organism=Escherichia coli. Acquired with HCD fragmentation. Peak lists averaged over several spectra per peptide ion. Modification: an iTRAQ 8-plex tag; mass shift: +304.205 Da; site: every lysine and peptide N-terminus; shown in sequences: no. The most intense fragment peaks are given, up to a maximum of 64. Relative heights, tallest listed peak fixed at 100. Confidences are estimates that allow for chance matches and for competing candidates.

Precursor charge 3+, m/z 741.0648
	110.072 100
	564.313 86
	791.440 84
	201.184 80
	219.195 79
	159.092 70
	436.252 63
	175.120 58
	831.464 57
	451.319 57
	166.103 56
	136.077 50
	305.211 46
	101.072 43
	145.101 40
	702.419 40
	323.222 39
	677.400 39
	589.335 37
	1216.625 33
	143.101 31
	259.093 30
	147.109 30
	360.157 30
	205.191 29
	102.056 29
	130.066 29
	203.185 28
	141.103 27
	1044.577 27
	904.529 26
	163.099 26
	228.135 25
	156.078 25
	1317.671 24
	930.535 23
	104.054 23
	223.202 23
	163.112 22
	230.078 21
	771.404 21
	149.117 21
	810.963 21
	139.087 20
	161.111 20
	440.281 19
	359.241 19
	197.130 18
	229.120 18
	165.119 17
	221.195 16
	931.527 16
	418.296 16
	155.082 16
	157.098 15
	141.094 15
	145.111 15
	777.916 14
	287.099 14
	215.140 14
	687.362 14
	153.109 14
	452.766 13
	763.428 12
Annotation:
m/z 101.072: Q immonium
m/z 102.056: E immonium
m/z 104.054: M immonium
m/z 175.120: y1
m/z 287.099: int GN(deam)N
m/z 305.211: cleaved tag
m/z 359.241: y3
m/z 436.252: b1
m/z 564.313: b2
m/z 589.335: y5
m/z 677.400: b3
m/z 702.419: y6
m/z 791.440: b4
m/z 831.464: y7
m/z 904.529: b5
m/z 930.535: y8
m/z 931.527: y8 M+1
m/z 1044.577: y9
m/z 1216.625: y11
m/z 1317.671: y12
Proposed peptides: {"MQLNITGN(deam)NVEITEALR": "80%", "MQLNITGNN(deam)VEITEALR": "15%"}
From protein: Ribosome hibernation promoting factor (hpf, P0AFX0); Position in protein: 1-17; Taxon: Escherichia coli